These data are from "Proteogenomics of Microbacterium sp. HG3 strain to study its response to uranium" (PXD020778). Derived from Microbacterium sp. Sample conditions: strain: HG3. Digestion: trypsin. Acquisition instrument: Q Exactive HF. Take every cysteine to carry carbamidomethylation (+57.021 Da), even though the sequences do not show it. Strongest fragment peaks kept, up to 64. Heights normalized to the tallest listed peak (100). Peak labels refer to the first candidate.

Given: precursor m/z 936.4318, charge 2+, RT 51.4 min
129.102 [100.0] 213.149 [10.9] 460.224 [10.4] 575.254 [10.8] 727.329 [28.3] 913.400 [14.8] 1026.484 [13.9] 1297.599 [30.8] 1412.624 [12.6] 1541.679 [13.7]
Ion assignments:
727.329	y7
913.400	y8
1026.484	y9
1297.599	y12
1412.624	y13
1541.679	y14
460.224	b4
575.254	b5
129.102	y1-H2O
Top hit: AMKEDGVDIWGDGSTYK (prob. 90%)
Chemical formula: C81H122N20O29S | Error: +4.4 ppm | Observed mass: 1870.849 Da